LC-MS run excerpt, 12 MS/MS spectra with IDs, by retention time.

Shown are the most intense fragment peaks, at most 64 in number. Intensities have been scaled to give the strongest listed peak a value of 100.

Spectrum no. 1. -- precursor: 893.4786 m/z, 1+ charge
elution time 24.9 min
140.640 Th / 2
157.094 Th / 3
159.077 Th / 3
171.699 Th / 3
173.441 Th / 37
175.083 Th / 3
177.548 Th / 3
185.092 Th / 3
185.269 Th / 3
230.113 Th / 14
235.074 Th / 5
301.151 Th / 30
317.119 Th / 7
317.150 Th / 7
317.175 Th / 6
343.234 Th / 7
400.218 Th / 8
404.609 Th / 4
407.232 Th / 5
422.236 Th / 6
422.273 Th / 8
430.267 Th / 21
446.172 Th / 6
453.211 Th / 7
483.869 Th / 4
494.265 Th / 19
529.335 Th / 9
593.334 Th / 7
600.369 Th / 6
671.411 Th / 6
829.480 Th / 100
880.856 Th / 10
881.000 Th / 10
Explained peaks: 407.23 (y3); 494.27 (y4); 593.33 (y5); 159.08 (b2); 230.11 (b3); 301.15 (b4); 400.22 (b5); 343.23 (y3-CH4SO); 430.27 (y4-CH4SO); 529.34 (y5-CH4SO); 600.37 (y6-CH4SO); 671.41 (y7-CH4SO); 829.48 (precursor-CH4SO)
Peptide call: SAAAVSM[+15.9949]LK (confidence 99%)
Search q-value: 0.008
Protein: Proteasome subunit alpha type-4 (PSMA4, P25789)
Neutral mass: 892.471 Da
Residues whose order the peaks leave open: S1-A2, M7-K9

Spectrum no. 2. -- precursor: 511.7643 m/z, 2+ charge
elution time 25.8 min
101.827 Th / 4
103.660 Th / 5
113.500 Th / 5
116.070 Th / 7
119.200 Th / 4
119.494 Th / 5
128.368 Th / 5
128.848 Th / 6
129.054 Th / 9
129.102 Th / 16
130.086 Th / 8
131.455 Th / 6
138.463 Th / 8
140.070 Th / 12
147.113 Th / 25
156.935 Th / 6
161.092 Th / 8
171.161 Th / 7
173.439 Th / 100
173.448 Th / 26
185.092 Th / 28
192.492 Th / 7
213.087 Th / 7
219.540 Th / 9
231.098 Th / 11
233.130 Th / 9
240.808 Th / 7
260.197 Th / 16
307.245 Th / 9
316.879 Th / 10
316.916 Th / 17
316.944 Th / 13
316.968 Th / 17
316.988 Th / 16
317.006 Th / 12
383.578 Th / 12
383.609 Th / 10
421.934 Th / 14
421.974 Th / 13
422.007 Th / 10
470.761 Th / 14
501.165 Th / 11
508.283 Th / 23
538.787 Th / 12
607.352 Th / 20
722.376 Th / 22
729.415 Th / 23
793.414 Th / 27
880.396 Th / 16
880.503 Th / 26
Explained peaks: 147.11 (y1); 260.20 (y2); 508.28 (y4); 607.35 (y5); 722.38 (y6); 793.41 (y7); 129.10 (y1-H2O); 130.09 (y1-NH3); 729.42 (y7-CH4SO); 213.09 (b2-NH3)
Peptide call: QTADVM[+15.9949]TLK (confidence 99%)
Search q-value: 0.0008
Protein: Small G protein signaling modulator 1 (SGSM1, Q2NKQ1)
Neutral mass: 1021.514 Da
Residues whose order the peaks leave open: Q1-T2, M6-T7

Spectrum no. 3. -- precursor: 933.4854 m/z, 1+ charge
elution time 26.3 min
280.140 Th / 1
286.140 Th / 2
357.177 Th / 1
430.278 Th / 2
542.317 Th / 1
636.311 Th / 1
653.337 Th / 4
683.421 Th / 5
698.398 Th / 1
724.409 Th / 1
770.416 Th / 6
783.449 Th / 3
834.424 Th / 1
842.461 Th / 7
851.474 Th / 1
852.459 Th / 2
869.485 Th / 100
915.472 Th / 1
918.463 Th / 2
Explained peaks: 430.28 (y4); 286.14 (b3); 357.18 (b4); 683.42 (y7-CH4SO); 653.34 (b7-CH4SO); 869.49 (precursor-CH4SO); 915.47 (precursor-H2O)
Peptide call: GEVAM[+15.9949]GRVV (confidence 90%)
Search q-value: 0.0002
Protein: Protein RRP5 homolog (PDCD11, Q14690)
Neutral mass: 932.478 Da
Residues whose order the peaks leave open: G1-V3, G6-V9

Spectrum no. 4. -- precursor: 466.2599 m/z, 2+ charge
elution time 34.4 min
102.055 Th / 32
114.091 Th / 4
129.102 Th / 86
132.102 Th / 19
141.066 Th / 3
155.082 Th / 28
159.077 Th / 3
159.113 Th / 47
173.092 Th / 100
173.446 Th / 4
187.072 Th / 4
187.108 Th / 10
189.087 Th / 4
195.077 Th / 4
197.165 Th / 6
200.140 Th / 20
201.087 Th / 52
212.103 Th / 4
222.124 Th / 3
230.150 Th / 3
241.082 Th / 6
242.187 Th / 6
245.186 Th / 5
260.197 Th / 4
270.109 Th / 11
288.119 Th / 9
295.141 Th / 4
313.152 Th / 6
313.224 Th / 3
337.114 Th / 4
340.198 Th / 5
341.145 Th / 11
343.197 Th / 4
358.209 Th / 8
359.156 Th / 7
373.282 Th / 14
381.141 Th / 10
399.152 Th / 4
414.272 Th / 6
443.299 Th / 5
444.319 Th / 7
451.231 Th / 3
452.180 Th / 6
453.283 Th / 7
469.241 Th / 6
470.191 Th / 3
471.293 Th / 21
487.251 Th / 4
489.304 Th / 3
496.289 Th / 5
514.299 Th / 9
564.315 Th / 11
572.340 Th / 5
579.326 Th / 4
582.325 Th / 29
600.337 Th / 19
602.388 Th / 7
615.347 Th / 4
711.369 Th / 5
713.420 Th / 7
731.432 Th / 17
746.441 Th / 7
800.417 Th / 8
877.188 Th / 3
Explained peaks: 132.10 (y1); 245.19 (y2); 373.28 (y3); 444.32 (y4); 602.39 (y6); 731.43 (y7); 201.09 (b2); 800.42 (b8); 114.09 (y1-H2O); 713.42 (y7-H2O); 470.19 (b5-H2O); 173.09 (a2); 270.11 (int EGT-H2O); 288.12 (int EGT); 313.22 (int AKL); 358.21 (int GTAK); 359.16 (int EGTA); 414.27 (int TAKL); 102.06 (immonium E)
Peptide call: AEEGTAKLI (confidence 85%) or AEGTEAKIL (confidence 15%)
The fragments do not clearly separate these candidates.
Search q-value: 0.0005
Protein: N-acetylgalactosamine kinase (GALK2, Q01415)
Neutral mass: 930.505 Da
Residues whose order the peaks leave open: A1-E2, G4-T5

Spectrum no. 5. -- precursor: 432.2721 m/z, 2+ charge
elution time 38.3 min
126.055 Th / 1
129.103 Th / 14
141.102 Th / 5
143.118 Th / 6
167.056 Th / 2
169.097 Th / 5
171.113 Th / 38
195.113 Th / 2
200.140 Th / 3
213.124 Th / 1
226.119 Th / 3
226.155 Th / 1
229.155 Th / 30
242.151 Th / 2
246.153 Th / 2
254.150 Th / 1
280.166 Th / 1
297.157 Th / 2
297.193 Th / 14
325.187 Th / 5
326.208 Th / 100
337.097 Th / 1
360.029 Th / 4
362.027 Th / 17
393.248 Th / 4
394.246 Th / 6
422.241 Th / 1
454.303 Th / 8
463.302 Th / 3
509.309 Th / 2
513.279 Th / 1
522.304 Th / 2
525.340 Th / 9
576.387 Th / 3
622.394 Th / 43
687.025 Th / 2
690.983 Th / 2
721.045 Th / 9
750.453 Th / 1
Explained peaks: 229.16 (y2); 326.21 (y3); 454.30 (y4); 525.34 (y5); 622.39 (y6); 750.45 (y8); 171.11 (b2); 242.15 (b3); 143.12 (a2); 141.10 (int AP-CO); 169.10 (int AP); 195.11 (int PP); 200.14 (int AK); 226.12 (int GAP); 226.16 (int KP); 297.16 (int GAPA); 297.19 (int PAK); 394.25 (int PAKP)
Peptide call: LGAPAKPPL (confidence 99%)
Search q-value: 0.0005
Protein: Signal transducer and activator of transcription 6 (STAT6, P42226)
Neutral mass: 862.530 Da
Residues whose order the peaks leave open: P8-L9

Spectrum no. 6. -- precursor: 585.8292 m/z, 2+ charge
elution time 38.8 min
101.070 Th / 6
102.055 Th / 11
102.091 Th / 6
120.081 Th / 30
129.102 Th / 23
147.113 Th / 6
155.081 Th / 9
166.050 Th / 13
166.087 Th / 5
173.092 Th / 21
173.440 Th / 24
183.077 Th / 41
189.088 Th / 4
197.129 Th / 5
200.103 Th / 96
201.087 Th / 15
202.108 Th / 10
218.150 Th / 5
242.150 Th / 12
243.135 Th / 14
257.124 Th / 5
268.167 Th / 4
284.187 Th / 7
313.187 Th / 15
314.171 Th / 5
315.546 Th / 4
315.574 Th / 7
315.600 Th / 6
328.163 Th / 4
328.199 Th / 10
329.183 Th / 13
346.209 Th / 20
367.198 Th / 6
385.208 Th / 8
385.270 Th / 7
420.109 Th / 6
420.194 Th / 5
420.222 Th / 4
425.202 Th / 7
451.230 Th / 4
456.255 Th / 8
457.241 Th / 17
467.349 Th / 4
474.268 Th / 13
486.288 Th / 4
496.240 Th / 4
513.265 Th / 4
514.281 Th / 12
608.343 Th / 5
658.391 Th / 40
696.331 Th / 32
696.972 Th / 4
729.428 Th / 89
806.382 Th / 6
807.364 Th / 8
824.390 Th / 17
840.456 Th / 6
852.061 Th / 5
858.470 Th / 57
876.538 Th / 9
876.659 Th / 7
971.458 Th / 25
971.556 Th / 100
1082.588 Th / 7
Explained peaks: 147.11 (y1); 218.15 (y2); 346.21 (y3); 474.27 (y4); 658.39 (y6); 729.43 (y7); 858.47 (y8); 971.56 (y9); 200.10 (b2); 313.19 (b3); 513.27 (b5); 129.10 (y1-H2O); 328.20 (y3-H2O); 329.18 (y3-NH3); 456.26 (y4-H2O); 457.24 (y4-NH3); 840.46 (y8-H2O); 1082.59 (y10-NH3); 183.08 (b2-NH3); 425.20 (b4-NH3); 496.24 (b5-NH3); 173.09 (int EA-CO); 201.09 (int EA); 242.15 (int QL); 243.14 (int LE); 257.12 (int QQ); 314.17 (int LEA); 328.16 (int QQA); 385.21 (int LEAA); 101.07 (immonium Q); 102.06 (immonium E)
Peptide call: AQLEAALQQAK (confidence 99%)
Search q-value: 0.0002
Protein: Keratin, type II cytoskeletal 80 (KRT80, Q6KB66)
Neutral mass: 1169.644 Da
Residues whose order the peaks leave open: A1-Q2, A6-L7

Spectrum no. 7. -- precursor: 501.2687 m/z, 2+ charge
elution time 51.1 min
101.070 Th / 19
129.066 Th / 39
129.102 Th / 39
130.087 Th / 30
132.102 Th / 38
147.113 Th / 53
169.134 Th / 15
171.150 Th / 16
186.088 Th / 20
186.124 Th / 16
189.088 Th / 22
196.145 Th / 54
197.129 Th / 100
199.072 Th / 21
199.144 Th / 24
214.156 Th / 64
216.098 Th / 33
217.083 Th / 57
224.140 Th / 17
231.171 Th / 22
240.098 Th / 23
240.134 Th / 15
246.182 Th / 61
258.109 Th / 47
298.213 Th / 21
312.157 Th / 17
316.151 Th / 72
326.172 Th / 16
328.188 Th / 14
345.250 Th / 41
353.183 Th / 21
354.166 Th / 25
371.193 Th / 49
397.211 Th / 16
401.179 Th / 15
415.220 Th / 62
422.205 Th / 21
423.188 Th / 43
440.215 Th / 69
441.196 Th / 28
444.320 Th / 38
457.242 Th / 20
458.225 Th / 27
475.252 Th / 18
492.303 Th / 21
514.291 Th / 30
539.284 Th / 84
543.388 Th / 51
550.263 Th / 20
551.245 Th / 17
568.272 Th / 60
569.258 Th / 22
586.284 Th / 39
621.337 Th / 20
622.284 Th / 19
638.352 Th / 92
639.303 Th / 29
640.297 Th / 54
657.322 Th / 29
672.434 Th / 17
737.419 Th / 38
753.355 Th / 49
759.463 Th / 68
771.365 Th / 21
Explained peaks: 132.10 (y1); 231.17 (y2); 258.11 (b2); 371.19 (b3); 458.23 (b4); 586.28 (b5); 657.32 (b6); 771.37 (b7); 328.19 (y3-NH3); 240.10 (b2-H2O); 353.18 (b3-H2O); 354.17 (b3-NH3); 440.22 (b4-H2O); 441.20 (b4-NH3); 568.27 (b5-H2O); 569.26 (b5-NH3); 640.30 (b6-NH3); 753.36 (b7-H2O); 101.07 (a1); 401.18 (int SQAN)
Peptide call: QEISQANVI (confidence 99%)
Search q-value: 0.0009
Protein: Mitochondrial Rho GTPase 1 (RHOT1, Q8IXI2)
Neutral mass: 1000.523 Da
Residues whose order the peaks leave open: Q1-E2
Looks chimeric with: QISEVVVVK [z=2] - 147.11 (y1); 246.18 (y2); 345.25 (y3); 444.32 (y4); 543.39 (y5); 672.43 (y6); 759.46 (y7)

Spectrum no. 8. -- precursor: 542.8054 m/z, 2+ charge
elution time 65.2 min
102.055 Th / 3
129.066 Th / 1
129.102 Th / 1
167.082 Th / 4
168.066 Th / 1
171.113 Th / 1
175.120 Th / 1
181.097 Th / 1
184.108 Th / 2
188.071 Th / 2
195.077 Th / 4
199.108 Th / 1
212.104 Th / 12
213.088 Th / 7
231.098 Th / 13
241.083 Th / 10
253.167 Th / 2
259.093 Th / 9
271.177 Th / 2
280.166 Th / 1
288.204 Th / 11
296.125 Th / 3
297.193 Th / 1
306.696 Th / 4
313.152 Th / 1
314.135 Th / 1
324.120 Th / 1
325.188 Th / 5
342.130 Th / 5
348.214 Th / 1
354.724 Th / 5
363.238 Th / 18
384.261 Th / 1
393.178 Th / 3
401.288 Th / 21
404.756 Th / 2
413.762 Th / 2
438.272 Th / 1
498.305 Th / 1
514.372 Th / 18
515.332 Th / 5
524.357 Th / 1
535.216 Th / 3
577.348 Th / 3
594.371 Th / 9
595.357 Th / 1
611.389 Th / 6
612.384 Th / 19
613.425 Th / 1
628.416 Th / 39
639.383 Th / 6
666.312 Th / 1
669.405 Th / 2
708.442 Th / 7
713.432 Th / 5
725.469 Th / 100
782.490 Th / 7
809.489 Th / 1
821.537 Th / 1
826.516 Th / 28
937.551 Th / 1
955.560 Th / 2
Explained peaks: 288.20 (y2); 401.29 (y3); 514.37 (y4); 628.42 (y5); 725.47 (y6); 363.24 (y6++); 826.52 (y7); 413.76 (y7++); 955.56 (y8); 259.09 (b2); 271.18 (y2-NH3); 384.26 (y3-NH3); 611.39 (y5-NH3); 708.44 (y6-NH3); 354.72 (y6-NH3++); 809.49 (y7-NH3); 404.76 (y7-H2O++); 937.55 (y8-H2O); 241.08 (b2-H2O); 342.13 (b3-H2O); 666.31 (b6-H2O); 102.06 (a1); 231.10 (a2); 171.11 (int TP-CO); 181.10 (int TP-H2O); 184.11 (int PN-CO); 199.11 (int TP); 212.10 (int PN); 313.15 (int TPN); 325.19 (int PNI); 438.27 (int PNIL); 594.37 (int PNILR)
Peptide call: EETPNILRI (confidence 99%)
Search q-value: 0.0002
Protein: Rab11 family-interacting protein 1 (RAB11FIP1, Q6WKZ4)
Neutral mass: 1083.596 Da
Residues whose order the peaks leave open: R8-I9

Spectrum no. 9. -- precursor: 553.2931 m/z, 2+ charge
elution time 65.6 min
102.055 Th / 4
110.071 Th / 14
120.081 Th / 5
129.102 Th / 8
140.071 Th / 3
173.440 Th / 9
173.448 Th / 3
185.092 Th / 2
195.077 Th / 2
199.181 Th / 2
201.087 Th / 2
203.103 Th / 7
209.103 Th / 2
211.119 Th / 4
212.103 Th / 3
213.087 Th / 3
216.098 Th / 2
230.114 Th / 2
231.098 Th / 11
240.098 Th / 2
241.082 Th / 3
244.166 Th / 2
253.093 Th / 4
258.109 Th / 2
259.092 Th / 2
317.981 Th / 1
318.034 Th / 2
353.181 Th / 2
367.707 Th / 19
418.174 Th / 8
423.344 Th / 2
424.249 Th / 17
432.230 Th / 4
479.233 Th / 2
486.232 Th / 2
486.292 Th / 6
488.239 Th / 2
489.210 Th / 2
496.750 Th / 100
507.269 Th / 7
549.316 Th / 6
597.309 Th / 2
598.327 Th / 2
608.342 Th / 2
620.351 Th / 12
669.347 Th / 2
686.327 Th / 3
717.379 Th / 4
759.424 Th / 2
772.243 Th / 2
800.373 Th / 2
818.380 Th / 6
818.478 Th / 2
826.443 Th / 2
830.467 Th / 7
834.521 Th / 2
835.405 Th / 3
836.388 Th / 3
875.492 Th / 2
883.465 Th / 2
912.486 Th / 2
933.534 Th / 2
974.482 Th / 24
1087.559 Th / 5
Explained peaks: 549.32 (y4); 620.35 (y5); 424.25 (y7++); 259.09 (b2); 486.23 (b4); 818.38 (b7); 974.48 (b8); 759.42 (y6-NH3); 830.47 (y7-NH3); 241.08 (b2-H2O); 686.33 (b6-H2O); 800.37 (b7-H2O); 479.23 (b8-NH3++); 102.06 (a1); 231.10 (a2); 120.08 (immonium F)
Peptide call: EEARAFNRI (confidence 99%)
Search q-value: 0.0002
Protein: Poly(U)-binding-splicing factor PUF60 (PUF60, Q9UHX1)
Neutral mass: 1104.572 Da
Residues whose order the peaks leave open: A3-R4, F6-N7

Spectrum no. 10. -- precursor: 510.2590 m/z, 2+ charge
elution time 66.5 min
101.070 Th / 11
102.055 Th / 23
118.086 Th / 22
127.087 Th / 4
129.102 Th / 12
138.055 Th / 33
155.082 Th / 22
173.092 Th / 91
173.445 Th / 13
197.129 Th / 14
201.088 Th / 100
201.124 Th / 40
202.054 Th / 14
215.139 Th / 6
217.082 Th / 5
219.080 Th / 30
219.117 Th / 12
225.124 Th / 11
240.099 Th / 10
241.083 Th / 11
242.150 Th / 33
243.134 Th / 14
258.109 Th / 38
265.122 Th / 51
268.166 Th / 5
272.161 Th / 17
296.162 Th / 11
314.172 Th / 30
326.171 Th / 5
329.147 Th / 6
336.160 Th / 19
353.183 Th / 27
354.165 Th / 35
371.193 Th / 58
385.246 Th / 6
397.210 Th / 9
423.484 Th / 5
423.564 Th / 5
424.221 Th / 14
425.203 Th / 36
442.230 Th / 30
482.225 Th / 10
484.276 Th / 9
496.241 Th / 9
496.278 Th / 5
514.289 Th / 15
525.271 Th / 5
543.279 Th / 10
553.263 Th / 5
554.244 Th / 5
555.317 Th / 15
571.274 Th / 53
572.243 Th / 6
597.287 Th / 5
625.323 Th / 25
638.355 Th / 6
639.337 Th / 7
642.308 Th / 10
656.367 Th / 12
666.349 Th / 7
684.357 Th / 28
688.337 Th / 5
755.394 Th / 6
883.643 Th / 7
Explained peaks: 118.09 (y1); 265.12 (y2); 336.16 (y3); 201.09 (b2); 314.17 (b3); 442.23 (b4); 571.27 (b5); 684.36 (b6); 755.39 (b7); 201.12 (y2-CH4SO); 272.16 (y3-CH4SO); 385.25 (y4-CH4SO); 514.29 (y5-CH4SO); 688.34 (y6-H2O); 296.16 (b3-H2O); 424.22 (b4-H2O); 425.20 (b4-NH3); 553.26 (b5-H2O); 554.24 (b5-NH3); 666.35 (b6-H2O); 173.09 (a2); 543.28 (a5); 656.37 (a6); 215.14 (int EI-CO); 219.08 (int AM[+15.9949]); 225.12 (int EI-H2O); 240.10 (int QE-H2O); 242.15 (int IQ); 243.13 (int EI); 258.11 (int QE); 353.18 (int EIQ-H2O); 371.19 (int EIQ); 484.28 (int IQEL); 101.07 (immonium Q); 102.06 (immonium E)
Peptide call: AEIQELAM[+15.9949]V (confidence 99%)
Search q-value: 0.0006
Protein: DNA-directed RNA polymerase II subunit RPB1 (POLR2A, P24928)
Neutral mass: 1018.503 Da
Residues whose order the peaks leave open: A1-E2

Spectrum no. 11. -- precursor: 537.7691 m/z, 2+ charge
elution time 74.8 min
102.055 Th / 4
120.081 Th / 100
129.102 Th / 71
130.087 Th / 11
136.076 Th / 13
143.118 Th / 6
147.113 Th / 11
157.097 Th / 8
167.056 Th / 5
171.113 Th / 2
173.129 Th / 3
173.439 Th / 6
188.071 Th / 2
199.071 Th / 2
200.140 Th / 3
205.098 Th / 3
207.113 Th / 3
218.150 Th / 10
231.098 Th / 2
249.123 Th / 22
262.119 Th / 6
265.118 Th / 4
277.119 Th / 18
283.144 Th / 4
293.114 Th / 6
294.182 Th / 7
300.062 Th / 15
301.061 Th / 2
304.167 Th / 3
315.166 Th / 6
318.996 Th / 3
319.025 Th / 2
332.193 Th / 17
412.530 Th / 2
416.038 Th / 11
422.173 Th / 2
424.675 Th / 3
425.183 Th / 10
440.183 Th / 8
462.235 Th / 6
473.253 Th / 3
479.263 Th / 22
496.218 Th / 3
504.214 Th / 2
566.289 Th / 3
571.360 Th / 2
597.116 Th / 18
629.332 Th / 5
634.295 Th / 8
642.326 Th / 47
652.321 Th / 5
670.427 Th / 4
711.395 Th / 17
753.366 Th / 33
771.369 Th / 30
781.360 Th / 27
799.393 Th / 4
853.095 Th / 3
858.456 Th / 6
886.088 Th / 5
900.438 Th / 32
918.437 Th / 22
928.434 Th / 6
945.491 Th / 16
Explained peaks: 147.11 (y1); 218.15 (y2); 332.19 (y3); 479.26 (y4); 642.33 (y5); 771.37 (y6); 918.44 (y7); 157.10 (b2); 304.17 (b3); 130.09 (y1-NH3); 200.14 (y2-H2O); 315.17 (y3-NH3); 462.24 (y4-NH3); 129.10 (a2); 249.12 (int FE-CO); 262.12 (int FN); 265.12 (int EY-CO); 277.12 (int FE); 293.11 (int EY); 422.17 (int FEY-H2O); 425.18 (int YFN); 440.18 (int FEY); 496.22 (int YFNA); 102.06 (immonium E); 120.08 (immonium F); 136.08 (immonium Y)
Peptide call: GVFEYFNAK (confidence 99%)
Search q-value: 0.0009
Protein: Protein mono-ADP-ribosyltransferase PARP4 (PARP4, Q9UKK3)
Neutral mass: 1073.524 Da
Residues whose order the peaks leave open: G1-V2

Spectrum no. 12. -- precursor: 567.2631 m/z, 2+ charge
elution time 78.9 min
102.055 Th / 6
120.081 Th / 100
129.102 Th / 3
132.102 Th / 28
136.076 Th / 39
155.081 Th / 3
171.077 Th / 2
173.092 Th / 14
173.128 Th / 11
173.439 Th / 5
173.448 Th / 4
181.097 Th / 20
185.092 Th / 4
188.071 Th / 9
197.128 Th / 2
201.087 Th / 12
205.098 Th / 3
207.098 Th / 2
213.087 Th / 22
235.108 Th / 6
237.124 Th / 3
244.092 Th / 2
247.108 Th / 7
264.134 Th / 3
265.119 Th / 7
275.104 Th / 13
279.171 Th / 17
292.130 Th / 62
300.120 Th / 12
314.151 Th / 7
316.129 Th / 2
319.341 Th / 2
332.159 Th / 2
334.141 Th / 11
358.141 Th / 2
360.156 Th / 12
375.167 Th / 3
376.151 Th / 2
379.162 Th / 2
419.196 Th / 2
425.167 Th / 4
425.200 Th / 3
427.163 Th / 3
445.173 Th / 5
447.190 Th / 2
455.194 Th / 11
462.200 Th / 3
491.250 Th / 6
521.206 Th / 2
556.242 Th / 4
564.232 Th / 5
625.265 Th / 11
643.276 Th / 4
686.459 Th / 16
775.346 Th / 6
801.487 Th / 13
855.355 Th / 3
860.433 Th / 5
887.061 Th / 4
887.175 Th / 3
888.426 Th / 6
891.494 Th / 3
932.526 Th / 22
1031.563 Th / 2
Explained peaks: 132.10 (y1); 279.17 (y2); 491.25 (y4); 292.13 (b2); 455.19 (b3); 556.24 (b4); 643.28 (b5); 855.36 (b7); 275.10 (b2-NH3); 625.27 (b5-H2O); 264.13 (a2); 185.09 (int SP); 213.09 (int PD); 237.12 (int YT-CO); 247.11 (int YT-H2O); 265.12 (int YT); 300.12 (int SPD); 360.16 (int PDF); 447.19 (int SPDF); 120.08 (immonium F); 136.08 (immonium Y)
Peptide call: YQYTSPDFL (confidence 99%)
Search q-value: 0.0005
Neutral mass: 1132.512 Da
Residues whose order the peaks leave open: Y1-Q2, P6-D7
Looks chimeric with: AEMDARTILL [z=2] - 201.09 (b2); 686.46 (y6); 775.35 (b7); 801.49 (y7); 888.43 (b8); 932.53 (y8)

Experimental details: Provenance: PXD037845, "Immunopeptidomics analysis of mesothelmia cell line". The material is from Homo sapiens. Enzyme field: none; sample not digested. Data were collected on Orbitrap Fusion.